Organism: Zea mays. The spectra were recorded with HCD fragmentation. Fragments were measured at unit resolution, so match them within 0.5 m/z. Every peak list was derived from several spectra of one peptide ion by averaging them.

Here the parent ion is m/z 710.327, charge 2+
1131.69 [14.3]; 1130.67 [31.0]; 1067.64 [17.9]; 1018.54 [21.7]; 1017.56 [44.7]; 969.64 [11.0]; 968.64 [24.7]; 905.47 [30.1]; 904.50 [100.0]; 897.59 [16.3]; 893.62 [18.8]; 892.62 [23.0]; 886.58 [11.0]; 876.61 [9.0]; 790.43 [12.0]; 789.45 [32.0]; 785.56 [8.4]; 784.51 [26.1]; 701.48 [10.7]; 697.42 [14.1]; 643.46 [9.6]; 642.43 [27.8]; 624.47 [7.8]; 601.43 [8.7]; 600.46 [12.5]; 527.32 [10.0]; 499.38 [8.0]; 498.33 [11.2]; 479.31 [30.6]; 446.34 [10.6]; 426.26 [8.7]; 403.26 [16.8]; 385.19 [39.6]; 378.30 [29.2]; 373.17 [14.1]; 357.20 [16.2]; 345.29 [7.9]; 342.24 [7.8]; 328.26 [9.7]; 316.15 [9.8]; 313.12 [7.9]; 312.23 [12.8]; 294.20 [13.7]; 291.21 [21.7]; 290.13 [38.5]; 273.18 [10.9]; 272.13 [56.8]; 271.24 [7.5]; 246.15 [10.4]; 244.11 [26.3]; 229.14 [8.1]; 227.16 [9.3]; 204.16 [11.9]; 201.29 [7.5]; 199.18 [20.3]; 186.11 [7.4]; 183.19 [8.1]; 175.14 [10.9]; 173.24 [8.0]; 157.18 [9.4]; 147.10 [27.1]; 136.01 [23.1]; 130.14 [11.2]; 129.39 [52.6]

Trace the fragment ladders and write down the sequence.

The neutral mass is 1418.639 Da for the 2+ precursor at m/z 710.327.

Starting from water plus a proton (19.018), the y series reads from the C-terminus:
y1 147.10: +128.08 = K/Q
y2 204.16: +57.06 = G
y3 291.21: +87.05 = S
y4 378.30: +87.09 = S
y5 479.31: +101.01 = T
y6 642.43: +163.12 = Y
y7 789.45: +147.02 = F
y8 904.50: +115.05 = D
y9 1017.56: +113.06 = L/I
y10 1130.67: +113.11 = L/I
The last y ion falls 288.98 short of MH+, which corresponds to possibly C + W

Stepping through the b ions from the N-terminus, beginning from a proton (1.007):
b2 290.13: +289.12 = possibly C + W
b3 403.26: +113.13 = L/I

Combined: <289.12>LLDFYTSSG(K/Q). These steps give only the mass of each gap. Leu and Ile weigh the same, so both are written L.

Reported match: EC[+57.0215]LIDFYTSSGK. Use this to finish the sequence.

289.12 Da is EC[+57.0215], whose residues add up to 289.073.
The peptide's calculated mass is 1418.639 Da.

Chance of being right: 0.99
Labelled peaks: 130.14 (y1-NH3), 136.01 (imm Y), 147.10 (y1), 186.11 (y2-H2O), 204.16 (y2), 272.13 (b2-H2O), 290.13 (b2), 291.21 (y3), 378.30 (y4), 385.19 (b3-H2O), 403.26 (b3), 479.31 (y5), 498.33 (b4-H2O), 624.47 (y6-H2O), 642.43 (y6), 643.46 (y6 isotope), 701.48 (precursor-H2O(2+)), 789.45 (y7), 790.43 (y7 isotope), 904.50 (y8), 905.47 (y8 isotope), 1017.56 (y9), 1018.54 (y9 isotope), 1130.67 (y10), 1131.69 (y10 isotope)